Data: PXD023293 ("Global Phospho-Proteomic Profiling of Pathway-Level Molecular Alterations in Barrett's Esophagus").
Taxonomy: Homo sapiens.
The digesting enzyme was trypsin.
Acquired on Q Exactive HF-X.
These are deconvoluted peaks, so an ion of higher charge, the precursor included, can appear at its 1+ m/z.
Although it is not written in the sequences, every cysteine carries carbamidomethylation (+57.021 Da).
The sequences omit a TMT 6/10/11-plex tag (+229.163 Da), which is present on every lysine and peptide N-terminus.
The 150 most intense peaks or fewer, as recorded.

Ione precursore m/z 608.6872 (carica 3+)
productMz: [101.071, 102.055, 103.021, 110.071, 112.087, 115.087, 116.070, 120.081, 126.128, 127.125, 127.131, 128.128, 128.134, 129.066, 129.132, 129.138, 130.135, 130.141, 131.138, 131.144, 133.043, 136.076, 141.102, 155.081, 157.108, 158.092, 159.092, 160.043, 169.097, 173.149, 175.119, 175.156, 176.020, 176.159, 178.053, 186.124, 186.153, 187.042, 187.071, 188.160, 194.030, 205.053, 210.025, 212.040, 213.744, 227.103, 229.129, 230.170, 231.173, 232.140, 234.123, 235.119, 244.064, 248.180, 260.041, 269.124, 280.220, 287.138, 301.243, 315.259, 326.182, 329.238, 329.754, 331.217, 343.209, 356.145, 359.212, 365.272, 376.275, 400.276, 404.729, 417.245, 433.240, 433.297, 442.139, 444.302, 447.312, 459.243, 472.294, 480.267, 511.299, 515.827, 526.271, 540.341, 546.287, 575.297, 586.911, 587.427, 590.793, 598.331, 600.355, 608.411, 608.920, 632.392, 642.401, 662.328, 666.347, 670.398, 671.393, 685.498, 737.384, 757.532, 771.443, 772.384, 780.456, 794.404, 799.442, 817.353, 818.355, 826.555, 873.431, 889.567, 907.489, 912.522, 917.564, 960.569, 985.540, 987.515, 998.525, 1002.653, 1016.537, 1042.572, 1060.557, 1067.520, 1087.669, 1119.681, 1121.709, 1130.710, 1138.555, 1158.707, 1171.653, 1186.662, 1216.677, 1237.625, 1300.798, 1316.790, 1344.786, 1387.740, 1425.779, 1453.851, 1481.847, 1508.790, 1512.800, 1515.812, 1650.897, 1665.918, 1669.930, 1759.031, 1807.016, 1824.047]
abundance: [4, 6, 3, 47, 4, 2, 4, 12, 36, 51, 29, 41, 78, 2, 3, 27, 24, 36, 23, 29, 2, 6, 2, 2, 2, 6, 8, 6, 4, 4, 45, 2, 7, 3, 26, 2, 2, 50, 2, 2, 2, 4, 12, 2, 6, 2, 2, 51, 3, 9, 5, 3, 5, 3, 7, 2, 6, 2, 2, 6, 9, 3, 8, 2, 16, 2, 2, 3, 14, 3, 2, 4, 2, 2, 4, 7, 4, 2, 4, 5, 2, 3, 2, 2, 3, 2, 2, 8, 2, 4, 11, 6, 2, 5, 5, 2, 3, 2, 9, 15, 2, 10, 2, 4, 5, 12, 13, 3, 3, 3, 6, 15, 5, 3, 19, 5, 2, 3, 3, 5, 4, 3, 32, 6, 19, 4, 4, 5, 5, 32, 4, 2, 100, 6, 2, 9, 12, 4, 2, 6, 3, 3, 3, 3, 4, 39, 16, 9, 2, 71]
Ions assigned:
* 128.13 = tag reporter
* 1824.05 = parent
* 127.13 = tag reporter
* 230.17 = tag ion
* 110.07 = immonium H
* 175.12 = y1
* 128.13 = tag reporter
* 126.13 = tag reporter
* 130.14 = tag reporter
* 1158.71 = b7
* 131.14 = tag reporter
* 127.13 = tag reporter
* 129.14 = tag reporter
* 130.14 = tag reporter
* 131.14 = tag reporter
* 1087.67 = b6
* 917.56 = b4
* 343.21 = y3
* 889.57 = a4
* 1344.79 = b8
* 794.40 = y7
* 757.53 = b3
* 1316.79 = a8
* 326.18 = y3-NH3
* 587.43 = b1
* 159.09 = immonium W
* 1453.85 = a9
* 1237.63 = y11
* 1067.52 = y9
* 158.09 = y1-NH3
* 907.49 = y8
* 1130.71 = a7
* 1138.56 = y10
* 480.27 = y4
* 112.09 = immonium R-NH3
* 231.17 = tag ion isotope
* 129.13 = tag reporter
* 515.83 = b5++
* 1481.85 = b9
* 912.52 = parent++
* 666.35 = y5
* 133.04 = immonium C(cam)
* 737.38 = y6
* 229.13 = y2-NH3
* 157.11 = y1-H2O
Assignment: KVACIGAWHPAR (99%)
Calculated monoisotopic mass: 1823.0394 Da | Precursor mass error: +0.2 ppm | Explained intensity: 55% | Cleavages seen: 10 of 11 | Measured neutral mass: 1823.040 Da